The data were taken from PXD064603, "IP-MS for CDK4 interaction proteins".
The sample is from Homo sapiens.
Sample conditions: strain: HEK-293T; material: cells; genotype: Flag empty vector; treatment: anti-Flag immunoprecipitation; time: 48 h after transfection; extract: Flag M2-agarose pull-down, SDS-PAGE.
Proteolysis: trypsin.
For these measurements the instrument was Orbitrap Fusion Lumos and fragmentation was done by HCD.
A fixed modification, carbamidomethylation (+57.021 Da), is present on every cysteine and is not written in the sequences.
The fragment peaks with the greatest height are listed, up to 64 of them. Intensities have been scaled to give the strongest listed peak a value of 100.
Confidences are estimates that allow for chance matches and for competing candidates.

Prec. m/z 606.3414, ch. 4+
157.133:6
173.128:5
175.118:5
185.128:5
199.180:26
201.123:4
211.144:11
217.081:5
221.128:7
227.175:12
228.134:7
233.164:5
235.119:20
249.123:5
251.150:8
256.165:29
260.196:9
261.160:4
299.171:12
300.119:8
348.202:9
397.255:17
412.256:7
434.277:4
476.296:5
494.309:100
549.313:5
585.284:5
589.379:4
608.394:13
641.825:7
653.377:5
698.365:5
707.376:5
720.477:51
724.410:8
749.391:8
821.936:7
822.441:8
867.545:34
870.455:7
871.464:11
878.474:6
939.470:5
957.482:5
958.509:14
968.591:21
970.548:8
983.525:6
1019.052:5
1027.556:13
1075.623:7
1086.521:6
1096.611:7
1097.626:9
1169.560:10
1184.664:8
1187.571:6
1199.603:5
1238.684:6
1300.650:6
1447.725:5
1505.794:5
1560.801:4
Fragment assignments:
m/z 494.309: y4
m/z 720.477: y6
m/z 867.545: y7
m/z 256.165: b3
m/z 199.180: int(LL-28)
m/z 968.591: y8
m/z 235.119: int(PH)
m/z 397.255: y3
m/z 1027.556: y18^2+
m/z 299.171: int(LNA)
m/z 227.175: int(LL)
m/z 211.144: int(LP)
m/z 1097.626: y9
m/z 260.196: y2
m/z 348.202: int(LPH)
m/z 1184.664: y10
m/z 251.150: int(LH)
m/z 822.441: y14^2+ M+1
m/z 1075.623: b11
m/z 228.134: int(LN)
m/z 821.936: y14^2+
m/z 412.256: int(ALLN)
m/z 221.128: int(TF-28)
m/z 157.133: int(AL-28)
m/z 1238.684: b12
m/z 878.474: y15^2+
m/z 185.128: int(AL)
m/z 233.164: int(FL-28)
m/z 217.081: int(SE)
m/z 476.296: y4-18
m/z 1019.052: y18-17^2+
m/z 1505.794: y13
m/z 249.123: int(TF)
m/z 261.160: int(FL)
m/z 434.277: y7^2+
Match: AALLNAILHSAYSETFLLPHLK
Confidence: very high, 99%
Could also be: none close
Modified residues: none
Explained intensity: 72%
Organism: Homo sapiens
Precursor neutral mass: 2421.336 Da